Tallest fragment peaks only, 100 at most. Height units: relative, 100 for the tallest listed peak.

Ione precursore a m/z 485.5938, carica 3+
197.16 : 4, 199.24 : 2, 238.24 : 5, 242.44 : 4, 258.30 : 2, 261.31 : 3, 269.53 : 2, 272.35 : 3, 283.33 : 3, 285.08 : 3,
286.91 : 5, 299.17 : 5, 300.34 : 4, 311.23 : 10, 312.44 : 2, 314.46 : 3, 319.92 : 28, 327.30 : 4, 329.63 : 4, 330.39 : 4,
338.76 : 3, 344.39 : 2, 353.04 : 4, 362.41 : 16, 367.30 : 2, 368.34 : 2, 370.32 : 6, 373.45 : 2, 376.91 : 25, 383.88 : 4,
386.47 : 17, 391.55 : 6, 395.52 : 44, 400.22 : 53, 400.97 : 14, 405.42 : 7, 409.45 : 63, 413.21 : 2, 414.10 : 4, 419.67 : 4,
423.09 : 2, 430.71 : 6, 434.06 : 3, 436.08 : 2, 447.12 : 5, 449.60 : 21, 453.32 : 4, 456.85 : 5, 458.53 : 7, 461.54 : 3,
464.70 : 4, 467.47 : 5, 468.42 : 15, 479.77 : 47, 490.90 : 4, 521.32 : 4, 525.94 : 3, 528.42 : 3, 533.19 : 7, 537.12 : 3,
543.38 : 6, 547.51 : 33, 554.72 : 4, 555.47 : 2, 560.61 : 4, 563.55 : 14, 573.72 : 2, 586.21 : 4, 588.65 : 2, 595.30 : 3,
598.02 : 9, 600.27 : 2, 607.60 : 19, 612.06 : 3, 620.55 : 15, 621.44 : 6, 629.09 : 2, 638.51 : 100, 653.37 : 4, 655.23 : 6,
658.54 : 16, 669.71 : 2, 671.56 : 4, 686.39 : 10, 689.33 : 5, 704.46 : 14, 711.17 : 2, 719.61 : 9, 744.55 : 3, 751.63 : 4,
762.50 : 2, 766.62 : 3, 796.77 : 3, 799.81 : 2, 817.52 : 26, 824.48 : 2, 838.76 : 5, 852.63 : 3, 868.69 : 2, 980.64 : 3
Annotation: 261.31 y2+, 319.92 y5++, 362.41 y3+, 370.32 b3+, 400.22 b7-H2O++, 409.45 b7++, 479.77 p-H2O+++, 547.51 b9++, 598.02 b10++, 620.55 y5-H2O+, 638.51 y5+, 686.39 b6-H2O+, 704.46 b6+, 751.63 y6+, 817.52 b7+
Best match: KQISC(+57.02)SLYLTNK [0.99]
Modified residues: carbamidomethylation on C5; Molecular formula: C63H107N17O20S; Calculated monoisotopic mass: 1453.7599 Da; Share of listed intensity explained: 48%; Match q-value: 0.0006; Order not fixed by the main ion series: K1-I3, S4-S6, Y8-L9, N11-K12

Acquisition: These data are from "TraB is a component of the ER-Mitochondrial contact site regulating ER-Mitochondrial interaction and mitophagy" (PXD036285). In terms of species, the sample is from Arabidopsis thaliana. Sample conditions: material: cell suspension culture; strain: PSB-D. Protein digestion was performed with trypsin. MS used: LTQ Orbitrap Velos. Fragments were measured at unit resolution, so match them within 0.5 m/z.